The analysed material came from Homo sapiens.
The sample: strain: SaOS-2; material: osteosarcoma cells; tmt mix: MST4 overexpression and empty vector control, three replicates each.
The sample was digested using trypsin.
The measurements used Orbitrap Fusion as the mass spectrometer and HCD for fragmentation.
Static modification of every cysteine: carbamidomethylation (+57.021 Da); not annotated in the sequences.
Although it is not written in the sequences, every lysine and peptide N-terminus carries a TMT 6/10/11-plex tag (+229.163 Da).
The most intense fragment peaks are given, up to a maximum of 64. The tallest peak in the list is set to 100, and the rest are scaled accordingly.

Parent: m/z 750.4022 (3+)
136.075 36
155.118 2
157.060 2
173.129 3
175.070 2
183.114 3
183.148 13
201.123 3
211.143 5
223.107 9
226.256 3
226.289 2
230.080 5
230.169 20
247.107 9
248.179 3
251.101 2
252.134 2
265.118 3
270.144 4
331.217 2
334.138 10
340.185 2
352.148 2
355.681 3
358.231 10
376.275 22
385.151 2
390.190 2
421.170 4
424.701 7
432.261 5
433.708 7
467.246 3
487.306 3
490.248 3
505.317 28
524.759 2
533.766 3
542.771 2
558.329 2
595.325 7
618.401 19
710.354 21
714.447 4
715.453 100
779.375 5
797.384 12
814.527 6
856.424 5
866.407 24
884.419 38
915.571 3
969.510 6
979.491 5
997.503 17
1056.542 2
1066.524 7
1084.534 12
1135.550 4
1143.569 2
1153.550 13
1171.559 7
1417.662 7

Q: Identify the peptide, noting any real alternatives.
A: TTYDSSLSSYTVPLEK
Confidence: 0.99

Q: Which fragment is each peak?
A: 715.453 is y4; 884.419 is b6; 136.075 is immonium Y; 505.317 is y2; 866.407 is b6-H2O; 376.275 is y1; 710.354 is b4; 230.169 is whole tag; 618.401 is y3; 997.503 is b7; 1153.550 is b9-H2O; 183.148 is int PL-CO; 1084.534 is b8; 797.384 is b5; 334.138 is int SYT-H2O; 358.231 is y4++; 223.107 is int SY-CO; 247.107 is int TY-H2O; 595.325 is b3; 1417.662 is b11-H2O; 1066.524 is b8-H2O; 1171.559 is b9; 814.527 is y5; 969.510 is a7; 779.375 is b5-H2O; 856.424 is a6; 211.143 is int PL; 432.261 is b2; 979.491 is b7-H2O; 173.129 is int SL-CO; 915.571 is y6; 201.123 is int SL; 183.114 is int SL-H2O; 487.306 is y2-H2O; 265.118 is int TY; 331.217 is b1; 175.070 is int SS; 157.060 is int SS-H2O; 1143.569 is a9; 340.185 is int PLE; 352.148 is int SYT; 1056.542 is a8; 251.101 is int SY

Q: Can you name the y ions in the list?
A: y1, y2, y3, y4, y5 and y6.

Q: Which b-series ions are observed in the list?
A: b1, b2, b3, b4, b5, b6, b7, b8 and b9.